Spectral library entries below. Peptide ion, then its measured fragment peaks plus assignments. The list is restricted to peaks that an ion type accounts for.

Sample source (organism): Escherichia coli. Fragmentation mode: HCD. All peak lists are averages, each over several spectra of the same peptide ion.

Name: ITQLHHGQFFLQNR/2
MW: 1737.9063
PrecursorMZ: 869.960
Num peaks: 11
175.119 19 y1
275.128 23 HH internal
325.186 32 b3-H2O
343.197 26 b3
530.304 25 y4
593.338 25 b5
824.442 26 y6
1009.522 87 y8
1146.578 100 y9
1283.647 31 y10
1284.649 35 y10 iso1
Confidence: secure, 99%

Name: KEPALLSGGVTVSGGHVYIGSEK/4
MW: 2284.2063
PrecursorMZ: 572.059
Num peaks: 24
169.097 32 b3-H2O^2
240.136 37 b2-H2O
282.181 55 PAL internal
339.137 16 SGGH internal
371.231 30 LLSG internal
395.262 19 PALL internal
420.210 37 y4
426.248 19 b4
523.765 20 y10^2
533.280 22 y5
539.324 100 b5
567.284 91 y11^2
616.823 29 y12^2
617.315 26 y12^2 iso1
652.403 21 b6
667.338 41 y13^2
696.369 55 y6
795.408 40 y7
796.433 21 b8
853.460 37 b9
932.480 16 y8
1046.544 29 y10
1133.556 65 y11
1232.641 15 y12
Confidence: secure, 99%

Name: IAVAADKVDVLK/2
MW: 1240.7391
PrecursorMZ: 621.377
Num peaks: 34
185.129 100 b2
213.161 3 VL internal
242.187 3 y2-H2O
244.130 3 DK internal
258.109 2 AAD internal
260.197 17 y2
284.197 28 b3
313.188 5 AVAA internal
327.241 4 a4
355.235 8 b4
357.177 5 VAAD internal
359.268 13 y3
408.747 2 y7^2
426.272 2 b5
444.265 12 y8^2
458.226 2 DKVD internal
474.292 11 y4
479.782 41 y9^2
529.318 61 y10^2
541.299 3 b6
555.354 3 y5-H2O
564.836 44 y11^2
573.367 11 y5
701.456 18 y6
768.463 2 b8
816.487 24 y7
883.491 19 b9
887.520 48 y8
940.548 3 y9-H2O
954.563 2 a10
958.557 77 y9
982.557 14 b10
1057.626 34 y10
1128.665 11 y11
Confidence: secure, 99%